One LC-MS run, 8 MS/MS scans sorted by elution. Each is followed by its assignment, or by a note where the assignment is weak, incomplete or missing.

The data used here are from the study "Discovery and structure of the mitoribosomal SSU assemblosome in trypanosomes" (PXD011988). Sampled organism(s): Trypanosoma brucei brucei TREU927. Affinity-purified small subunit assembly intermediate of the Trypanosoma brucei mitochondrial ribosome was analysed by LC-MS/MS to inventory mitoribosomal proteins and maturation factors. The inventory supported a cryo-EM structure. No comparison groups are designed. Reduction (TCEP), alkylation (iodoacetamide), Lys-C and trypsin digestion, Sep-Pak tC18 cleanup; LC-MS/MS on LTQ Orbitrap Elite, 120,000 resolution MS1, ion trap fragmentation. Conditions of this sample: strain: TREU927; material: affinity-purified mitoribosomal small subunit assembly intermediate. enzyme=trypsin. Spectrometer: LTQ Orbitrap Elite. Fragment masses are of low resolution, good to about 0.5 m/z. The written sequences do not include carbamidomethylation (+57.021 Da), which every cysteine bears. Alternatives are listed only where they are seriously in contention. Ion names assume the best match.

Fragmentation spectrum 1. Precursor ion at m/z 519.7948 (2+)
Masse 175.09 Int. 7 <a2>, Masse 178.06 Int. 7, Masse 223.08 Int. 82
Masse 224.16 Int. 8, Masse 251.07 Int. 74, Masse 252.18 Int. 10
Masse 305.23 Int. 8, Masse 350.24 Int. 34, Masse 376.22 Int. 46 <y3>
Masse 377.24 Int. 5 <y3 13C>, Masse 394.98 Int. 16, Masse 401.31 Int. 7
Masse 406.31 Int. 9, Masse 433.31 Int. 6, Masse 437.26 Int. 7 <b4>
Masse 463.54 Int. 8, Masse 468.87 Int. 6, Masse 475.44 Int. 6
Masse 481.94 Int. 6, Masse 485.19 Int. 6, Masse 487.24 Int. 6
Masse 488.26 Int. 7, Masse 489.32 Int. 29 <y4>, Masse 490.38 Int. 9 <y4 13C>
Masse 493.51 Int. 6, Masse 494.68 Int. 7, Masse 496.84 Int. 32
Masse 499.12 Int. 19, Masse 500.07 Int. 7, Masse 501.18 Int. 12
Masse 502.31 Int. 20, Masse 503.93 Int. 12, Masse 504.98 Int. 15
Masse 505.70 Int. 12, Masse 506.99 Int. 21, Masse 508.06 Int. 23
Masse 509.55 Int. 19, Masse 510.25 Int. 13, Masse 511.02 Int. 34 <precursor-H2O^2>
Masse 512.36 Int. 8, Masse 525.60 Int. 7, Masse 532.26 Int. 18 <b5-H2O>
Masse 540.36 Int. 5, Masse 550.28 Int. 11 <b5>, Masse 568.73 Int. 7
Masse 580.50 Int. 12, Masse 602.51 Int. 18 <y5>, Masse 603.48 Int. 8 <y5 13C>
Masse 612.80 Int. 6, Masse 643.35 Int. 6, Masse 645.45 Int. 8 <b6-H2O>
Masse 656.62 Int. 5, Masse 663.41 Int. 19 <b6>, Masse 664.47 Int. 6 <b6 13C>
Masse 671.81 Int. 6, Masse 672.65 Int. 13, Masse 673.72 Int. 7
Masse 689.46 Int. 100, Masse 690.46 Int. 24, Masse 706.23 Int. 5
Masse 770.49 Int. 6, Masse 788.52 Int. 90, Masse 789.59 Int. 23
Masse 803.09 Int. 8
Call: DSSFLLTKK
Reliability: very low, 25%

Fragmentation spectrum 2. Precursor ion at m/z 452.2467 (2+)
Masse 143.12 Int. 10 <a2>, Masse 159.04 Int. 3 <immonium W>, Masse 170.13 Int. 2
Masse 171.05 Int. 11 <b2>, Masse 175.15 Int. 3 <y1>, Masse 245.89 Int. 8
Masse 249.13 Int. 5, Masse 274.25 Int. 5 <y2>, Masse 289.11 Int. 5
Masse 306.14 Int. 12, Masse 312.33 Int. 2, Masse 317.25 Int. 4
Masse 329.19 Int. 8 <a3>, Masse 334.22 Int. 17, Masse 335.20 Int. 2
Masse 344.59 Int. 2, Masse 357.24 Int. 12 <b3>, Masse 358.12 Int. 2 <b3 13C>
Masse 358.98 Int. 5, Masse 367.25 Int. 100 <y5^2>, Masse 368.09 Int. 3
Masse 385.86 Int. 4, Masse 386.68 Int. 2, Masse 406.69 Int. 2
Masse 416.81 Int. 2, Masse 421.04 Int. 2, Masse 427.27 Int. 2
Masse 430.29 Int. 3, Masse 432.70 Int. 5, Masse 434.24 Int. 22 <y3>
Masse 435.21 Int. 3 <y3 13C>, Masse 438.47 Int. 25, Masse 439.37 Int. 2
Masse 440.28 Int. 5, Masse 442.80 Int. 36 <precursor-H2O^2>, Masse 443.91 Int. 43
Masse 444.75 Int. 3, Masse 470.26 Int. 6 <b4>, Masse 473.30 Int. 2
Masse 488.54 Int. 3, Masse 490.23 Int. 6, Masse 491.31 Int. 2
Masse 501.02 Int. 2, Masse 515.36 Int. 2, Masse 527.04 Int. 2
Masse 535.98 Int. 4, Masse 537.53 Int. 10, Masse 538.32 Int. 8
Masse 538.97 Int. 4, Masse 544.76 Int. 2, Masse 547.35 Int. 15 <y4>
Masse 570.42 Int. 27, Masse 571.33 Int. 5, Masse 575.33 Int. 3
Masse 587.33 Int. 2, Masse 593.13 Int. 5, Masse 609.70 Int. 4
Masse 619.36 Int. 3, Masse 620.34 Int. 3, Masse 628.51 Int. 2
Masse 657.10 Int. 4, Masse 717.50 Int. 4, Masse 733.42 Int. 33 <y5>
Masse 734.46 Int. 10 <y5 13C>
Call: AVWLCVR
Reliability: high, 95%
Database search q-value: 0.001

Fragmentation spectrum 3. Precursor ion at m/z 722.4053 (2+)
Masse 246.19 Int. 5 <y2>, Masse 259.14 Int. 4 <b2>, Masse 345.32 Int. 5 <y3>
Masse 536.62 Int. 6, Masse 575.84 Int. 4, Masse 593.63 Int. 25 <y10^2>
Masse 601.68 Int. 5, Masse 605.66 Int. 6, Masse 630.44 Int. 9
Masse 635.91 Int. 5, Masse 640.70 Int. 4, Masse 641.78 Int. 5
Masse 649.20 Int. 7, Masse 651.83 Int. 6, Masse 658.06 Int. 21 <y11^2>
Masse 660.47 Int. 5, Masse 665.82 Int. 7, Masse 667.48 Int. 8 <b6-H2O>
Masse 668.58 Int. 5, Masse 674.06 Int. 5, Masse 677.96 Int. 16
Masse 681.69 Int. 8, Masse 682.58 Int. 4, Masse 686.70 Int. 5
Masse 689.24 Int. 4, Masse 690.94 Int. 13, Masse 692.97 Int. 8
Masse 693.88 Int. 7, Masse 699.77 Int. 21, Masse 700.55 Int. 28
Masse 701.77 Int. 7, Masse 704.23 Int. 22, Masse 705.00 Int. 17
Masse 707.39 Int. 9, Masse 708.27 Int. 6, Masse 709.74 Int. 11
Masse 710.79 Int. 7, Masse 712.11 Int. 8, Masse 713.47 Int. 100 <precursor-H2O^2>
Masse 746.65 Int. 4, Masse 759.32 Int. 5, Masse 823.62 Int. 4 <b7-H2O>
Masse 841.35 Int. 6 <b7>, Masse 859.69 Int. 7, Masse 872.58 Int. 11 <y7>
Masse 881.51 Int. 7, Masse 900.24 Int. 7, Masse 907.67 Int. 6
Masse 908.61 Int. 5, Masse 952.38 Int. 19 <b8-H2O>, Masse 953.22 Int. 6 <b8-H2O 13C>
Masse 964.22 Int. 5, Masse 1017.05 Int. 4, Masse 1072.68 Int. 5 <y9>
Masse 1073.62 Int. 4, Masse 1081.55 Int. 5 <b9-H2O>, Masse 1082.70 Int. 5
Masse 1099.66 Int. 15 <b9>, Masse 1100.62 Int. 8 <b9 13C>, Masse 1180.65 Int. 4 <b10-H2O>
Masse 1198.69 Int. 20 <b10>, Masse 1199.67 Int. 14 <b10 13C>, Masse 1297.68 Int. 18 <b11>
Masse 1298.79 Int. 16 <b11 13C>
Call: EELSLIREEVVK
Reliability: very high, 98%
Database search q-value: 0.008

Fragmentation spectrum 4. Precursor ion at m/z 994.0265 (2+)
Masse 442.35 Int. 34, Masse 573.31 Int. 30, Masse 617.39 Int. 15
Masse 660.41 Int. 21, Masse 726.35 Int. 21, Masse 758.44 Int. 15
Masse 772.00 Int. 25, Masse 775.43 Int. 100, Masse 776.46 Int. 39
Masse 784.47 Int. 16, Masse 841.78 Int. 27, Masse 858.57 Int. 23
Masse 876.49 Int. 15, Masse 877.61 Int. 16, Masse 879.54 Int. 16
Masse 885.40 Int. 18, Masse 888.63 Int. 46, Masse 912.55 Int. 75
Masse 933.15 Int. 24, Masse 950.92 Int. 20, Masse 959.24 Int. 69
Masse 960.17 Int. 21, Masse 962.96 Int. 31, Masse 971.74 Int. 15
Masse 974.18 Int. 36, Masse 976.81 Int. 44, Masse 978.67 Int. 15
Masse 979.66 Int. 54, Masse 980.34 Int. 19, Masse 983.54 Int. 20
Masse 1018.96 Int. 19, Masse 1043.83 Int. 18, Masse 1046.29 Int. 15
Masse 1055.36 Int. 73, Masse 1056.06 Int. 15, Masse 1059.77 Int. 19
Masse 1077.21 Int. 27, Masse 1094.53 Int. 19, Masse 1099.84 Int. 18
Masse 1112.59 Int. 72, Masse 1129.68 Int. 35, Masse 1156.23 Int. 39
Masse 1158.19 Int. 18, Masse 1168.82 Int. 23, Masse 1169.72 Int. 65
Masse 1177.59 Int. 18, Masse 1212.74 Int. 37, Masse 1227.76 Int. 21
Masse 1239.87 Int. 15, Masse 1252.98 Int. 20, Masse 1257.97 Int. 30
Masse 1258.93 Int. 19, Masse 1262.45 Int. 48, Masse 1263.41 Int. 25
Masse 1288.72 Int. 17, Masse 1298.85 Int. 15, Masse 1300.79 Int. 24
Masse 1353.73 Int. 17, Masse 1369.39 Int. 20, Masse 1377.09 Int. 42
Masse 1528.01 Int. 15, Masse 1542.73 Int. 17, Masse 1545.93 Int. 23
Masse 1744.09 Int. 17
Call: unidentified

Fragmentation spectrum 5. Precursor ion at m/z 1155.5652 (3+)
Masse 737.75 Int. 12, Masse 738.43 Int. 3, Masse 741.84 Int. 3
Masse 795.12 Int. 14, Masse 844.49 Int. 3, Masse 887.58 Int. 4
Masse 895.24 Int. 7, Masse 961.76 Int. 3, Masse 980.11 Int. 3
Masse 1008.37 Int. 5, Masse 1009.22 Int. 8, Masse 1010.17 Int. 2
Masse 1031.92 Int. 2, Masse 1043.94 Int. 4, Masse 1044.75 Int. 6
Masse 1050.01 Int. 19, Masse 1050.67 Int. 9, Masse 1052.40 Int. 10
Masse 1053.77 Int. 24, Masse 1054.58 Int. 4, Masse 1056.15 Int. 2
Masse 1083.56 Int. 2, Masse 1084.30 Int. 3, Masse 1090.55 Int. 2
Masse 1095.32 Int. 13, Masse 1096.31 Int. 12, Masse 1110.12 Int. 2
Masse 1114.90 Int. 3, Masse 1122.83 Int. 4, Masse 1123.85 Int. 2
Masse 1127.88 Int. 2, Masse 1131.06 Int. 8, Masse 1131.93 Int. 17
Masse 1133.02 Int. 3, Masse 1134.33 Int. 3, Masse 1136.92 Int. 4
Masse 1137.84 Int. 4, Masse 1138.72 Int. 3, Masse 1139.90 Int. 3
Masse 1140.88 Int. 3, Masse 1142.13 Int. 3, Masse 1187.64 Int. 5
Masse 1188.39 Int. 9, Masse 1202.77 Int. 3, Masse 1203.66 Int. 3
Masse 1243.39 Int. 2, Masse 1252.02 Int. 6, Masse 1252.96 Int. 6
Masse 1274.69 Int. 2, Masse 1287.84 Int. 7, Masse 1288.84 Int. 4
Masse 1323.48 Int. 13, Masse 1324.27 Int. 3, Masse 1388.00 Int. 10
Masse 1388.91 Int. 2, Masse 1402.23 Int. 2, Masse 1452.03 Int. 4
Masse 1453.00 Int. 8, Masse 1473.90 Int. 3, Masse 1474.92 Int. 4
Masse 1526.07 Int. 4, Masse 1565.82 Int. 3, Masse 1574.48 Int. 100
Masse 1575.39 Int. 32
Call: not identified

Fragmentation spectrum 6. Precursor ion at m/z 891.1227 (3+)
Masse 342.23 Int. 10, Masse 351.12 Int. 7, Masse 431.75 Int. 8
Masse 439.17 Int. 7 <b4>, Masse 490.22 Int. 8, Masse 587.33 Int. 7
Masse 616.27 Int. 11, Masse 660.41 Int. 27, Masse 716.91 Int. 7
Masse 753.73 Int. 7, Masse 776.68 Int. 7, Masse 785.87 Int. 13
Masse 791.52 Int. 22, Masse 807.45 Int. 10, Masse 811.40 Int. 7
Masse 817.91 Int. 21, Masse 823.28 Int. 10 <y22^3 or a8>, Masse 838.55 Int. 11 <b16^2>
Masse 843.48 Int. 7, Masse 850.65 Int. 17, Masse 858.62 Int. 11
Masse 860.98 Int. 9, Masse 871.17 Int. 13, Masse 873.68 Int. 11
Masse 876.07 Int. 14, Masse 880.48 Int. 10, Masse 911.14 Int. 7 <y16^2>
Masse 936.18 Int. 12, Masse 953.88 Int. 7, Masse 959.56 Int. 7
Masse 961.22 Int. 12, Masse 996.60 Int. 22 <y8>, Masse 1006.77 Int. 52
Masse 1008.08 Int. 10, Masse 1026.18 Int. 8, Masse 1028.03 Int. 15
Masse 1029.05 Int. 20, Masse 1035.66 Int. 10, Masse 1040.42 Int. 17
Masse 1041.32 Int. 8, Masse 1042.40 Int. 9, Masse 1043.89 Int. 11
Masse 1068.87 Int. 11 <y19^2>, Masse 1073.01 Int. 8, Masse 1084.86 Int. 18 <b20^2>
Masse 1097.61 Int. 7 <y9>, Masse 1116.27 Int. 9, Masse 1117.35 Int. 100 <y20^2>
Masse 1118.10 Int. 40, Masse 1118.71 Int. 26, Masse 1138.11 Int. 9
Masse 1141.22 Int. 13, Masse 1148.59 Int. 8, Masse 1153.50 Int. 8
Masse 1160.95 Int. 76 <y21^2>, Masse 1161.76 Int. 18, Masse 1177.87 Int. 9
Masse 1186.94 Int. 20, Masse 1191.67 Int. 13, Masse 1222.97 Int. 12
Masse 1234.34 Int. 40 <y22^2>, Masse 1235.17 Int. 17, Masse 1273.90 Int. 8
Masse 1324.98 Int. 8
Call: GFFSPSEVAAAFIHITPTFFVETR
Reliability: moderate, 70%

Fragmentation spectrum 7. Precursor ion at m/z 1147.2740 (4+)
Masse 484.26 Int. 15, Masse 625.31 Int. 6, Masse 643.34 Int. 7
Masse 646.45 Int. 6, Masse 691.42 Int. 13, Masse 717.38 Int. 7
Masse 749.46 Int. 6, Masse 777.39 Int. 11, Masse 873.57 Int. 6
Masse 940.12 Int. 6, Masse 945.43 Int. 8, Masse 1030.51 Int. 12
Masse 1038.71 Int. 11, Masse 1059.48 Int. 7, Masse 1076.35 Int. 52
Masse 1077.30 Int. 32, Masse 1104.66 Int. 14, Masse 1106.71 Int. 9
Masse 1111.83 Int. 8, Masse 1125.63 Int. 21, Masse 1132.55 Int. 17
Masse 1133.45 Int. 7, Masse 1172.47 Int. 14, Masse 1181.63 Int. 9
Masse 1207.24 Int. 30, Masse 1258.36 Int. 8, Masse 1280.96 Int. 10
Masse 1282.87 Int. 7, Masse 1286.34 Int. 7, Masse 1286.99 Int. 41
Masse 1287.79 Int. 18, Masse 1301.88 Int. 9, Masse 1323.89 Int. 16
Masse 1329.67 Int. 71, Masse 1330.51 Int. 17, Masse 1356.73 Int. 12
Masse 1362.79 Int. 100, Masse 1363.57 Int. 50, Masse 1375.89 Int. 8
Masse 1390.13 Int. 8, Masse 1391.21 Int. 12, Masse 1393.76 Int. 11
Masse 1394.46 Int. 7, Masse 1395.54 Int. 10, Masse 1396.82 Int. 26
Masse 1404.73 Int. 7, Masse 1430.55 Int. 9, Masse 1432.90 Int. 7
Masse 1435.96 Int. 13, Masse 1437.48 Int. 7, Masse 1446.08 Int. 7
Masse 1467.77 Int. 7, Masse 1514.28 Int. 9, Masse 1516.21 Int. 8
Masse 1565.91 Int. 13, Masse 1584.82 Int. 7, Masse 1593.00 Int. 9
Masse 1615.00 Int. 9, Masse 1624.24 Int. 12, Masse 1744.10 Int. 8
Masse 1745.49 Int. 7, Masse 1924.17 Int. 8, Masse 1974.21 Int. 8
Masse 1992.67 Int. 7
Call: unassigned

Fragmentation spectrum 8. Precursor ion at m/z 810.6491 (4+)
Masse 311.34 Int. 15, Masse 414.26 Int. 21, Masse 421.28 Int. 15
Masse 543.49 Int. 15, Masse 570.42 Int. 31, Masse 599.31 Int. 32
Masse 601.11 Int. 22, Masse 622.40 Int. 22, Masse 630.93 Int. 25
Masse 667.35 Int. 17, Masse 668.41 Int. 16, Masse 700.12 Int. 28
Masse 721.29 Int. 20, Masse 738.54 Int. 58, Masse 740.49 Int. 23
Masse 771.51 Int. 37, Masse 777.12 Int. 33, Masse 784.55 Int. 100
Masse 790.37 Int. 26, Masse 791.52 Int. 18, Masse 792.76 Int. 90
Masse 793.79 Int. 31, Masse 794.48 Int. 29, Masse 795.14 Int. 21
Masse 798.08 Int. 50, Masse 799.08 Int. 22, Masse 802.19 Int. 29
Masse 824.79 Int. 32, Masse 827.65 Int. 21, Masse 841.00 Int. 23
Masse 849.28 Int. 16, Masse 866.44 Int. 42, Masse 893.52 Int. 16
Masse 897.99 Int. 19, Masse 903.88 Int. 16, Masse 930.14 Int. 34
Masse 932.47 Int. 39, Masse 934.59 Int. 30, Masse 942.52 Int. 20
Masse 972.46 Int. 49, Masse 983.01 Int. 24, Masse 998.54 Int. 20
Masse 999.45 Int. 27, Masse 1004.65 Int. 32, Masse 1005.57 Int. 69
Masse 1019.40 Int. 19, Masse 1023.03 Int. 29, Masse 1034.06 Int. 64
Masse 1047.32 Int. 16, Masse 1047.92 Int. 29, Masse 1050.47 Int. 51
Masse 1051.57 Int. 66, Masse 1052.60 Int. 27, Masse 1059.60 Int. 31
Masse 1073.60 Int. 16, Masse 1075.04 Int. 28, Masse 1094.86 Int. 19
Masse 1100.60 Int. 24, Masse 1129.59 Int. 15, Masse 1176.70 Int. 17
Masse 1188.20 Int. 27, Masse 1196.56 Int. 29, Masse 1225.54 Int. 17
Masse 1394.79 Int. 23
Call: unidentified